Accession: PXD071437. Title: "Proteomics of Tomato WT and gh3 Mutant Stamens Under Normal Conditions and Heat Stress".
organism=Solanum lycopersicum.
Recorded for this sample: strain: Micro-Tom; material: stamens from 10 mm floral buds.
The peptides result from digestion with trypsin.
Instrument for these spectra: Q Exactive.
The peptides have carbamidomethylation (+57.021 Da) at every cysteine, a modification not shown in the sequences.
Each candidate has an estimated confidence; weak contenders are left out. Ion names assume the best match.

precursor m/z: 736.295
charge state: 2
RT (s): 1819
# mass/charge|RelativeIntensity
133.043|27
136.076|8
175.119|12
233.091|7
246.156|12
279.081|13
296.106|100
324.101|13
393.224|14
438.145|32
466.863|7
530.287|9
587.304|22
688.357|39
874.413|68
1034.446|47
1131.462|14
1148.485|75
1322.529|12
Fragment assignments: 133.043 a1 | 136.076 imm Y | 175.119 y1 | 246.156 y2 | 296.106 a2 | 324.101 b2 | 393.224 y3 | 438.145 b3 | 530.287 y4 | 587.304 y5 | 688.357 y6 | 874.413 y8 | 1034.446 y9 | 1131.462 y10-NH3 | 1148.485 y10
Matches:
  CYNCGETGHFAR (confident)
Molecular formula: C60H86N20O20S2
Explained intensity: 93%
Bonds covered: 9 of 11
Species: Solanum lycopersicum
Order not shown by the fragments: C1-Y2, G5-E6